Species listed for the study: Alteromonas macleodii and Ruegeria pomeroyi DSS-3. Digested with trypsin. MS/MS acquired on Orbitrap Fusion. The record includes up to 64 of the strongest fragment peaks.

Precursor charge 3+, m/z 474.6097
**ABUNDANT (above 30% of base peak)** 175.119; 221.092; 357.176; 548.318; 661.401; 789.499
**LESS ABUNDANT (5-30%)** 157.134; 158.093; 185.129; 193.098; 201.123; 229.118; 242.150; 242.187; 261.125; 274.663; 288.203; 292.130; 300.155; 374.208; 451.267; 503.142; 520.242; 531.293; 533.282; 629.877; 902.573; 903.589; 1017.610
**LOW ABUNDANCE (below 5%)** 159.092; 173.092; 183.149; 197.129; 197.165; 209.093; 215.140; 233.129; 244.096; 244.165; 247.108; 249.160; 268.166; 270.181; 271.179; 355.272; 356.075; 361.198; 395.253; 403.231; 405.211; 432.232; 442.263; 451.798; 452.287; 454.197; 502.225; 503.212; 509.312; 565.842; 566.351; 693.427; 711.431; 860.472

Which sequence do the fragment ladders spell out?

With m/z 474.6097 and charge 3+, the precursor has a neutral mass of 1420.807 Da.

y series | from C-terminus | start H2O + H+ (19.018):
y1 175.119: +156.101 = R
y2 288.203: +113.084 = L/I
y3 451.267: +163.064 = Y
y4 548.318: +97.051 = P
y5 661.401: +113.083 = L/I
y6 789.499: +128.098 = K
y7 902.573: +113.074 = L/I
y8 1017.610: +115.037 = D
The gap from the last y ion to the whole peptide (MH+) is 404.20, which corresponds to a stretch that the mass alone does not identify

b series read N-terminus first; origin at a proton (1.007):
b2 221.092: +220.085 = maybe G + Y; order not shown
b3 292.130: +71.038 = A
b4 405.211: +113.081 = L/I
b5 520.242: +115.031 = D

Combined: [220.085 Da]ALDLKLPYLR. These steps give only the mass of each gap. Mass does not tell L from I, so L stands for either.

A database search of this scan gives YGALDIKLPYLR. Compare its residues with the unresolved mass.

- YG: calculated 220.085, observed 220.085
Total: 1420.808 Da calculated, 1420.807 Da from the precursor.

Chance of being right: 99%
Explained peaks: [(157.134, "int AL-28"), (158.093, "y1-17"), (175.119, "y1"), (185.129, "int AL"), (193.098, "a2"), (201.123, "int LD-28"), (221.092, "b2"), (229.118, "int LD"), (233.129, "int PY-28"), (242.150, "int GAL"), (242.187, "int IK"), (261.125, "int PY"), (271.179, "y2-17"), (274.663, "y4^2"), (288.203, "y2"), (292.130, "b3"), (300.155, "int ALD"), (355.272, "int IKL"), (357.176, "int GALD"), (374.208, "int LPY"), (395.253, "y6^2"), (405.211, "b4"), (451.267, "y3"), (451.798, "y7^2"), (502.225, "b5-18"), (509.312, "y8^2"), (520.242, "b5"), (531.293, "y4-17"), (548.318, "y4"), (565.842, "y9^2"), (629.877, "y11^2"), (661.401, "y5"), (789.499, "y6"), (902.573, "y7"), (1017.610, "y8")]